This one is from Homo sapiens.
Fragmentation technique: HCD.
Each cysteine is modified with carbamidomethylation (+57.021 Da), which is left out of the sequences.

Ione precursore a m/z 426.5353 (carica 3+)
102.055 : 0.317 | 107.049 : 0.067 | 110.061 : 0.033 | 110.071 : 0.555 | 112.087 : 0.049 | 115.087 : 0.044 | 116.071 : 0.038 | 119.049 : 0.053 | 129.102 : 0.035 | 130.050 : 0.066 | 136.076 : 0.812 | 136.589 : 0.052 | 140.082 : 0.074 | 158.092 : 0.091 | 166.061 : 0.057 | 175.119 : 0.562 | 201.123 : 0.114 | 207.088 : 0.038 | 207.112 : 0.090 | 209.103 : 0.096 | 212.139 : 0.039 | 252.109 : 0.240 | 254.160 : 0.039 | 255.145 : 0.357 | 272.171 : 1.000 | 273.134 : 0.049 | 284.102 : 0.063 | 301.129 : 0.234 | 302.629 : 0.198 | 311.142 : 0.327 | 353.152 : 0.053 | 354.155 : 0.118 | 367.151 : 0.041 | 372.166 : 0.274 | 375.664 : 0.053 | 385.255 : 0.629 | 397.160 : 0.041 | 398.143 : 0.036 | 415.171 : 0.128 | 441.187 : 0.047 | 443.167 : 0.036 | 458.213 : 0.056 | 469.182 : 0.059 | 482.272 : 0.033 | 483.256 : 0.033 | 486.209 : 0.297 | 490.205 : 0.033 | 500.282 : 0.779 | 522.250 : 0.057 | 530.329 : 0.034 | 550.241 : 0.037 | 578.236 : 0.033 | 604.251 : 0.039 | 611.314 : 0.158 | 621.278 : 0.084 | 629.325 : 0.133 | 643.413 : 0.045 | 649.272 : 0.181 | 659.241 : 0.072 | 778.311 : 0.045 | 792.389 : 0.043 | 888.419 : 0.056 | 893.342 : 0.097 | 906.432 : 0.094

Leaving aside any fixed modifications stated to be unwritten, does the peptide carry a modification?
No, none to report.

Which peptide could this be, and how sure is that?
AYHNYEDLPR, 0.99

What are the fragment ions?
272.171	y2
136.076	imm. Y
500.282	y4
385.255	y3
175.119	y1
110.071	imm. H
255.145	y2-NH3
102.055	imm. E
486.209	b4
372.166	b3
252.109	HN internal
301.129	YH internal
649.272	b5
611.314	y5-H2O
629.325	y5
415.171	YHN internal
354.155	b3-H2O
893.342	b7
906.432	y7
158.092	y1-NH3
207.112	a2
621.278	a5
469.182	b4-NH3
522.250	y8 2+
458.213	a4
888.419	y7-H2O
136.589	y2 2+
112.087	imm. R-NH3
273.134	YH-CO internal
778.311	b6
792.389	y6
254.160	y2-H2O
578.236	YHNY internal
482.272	y4-H2O
483.256	y4-NH3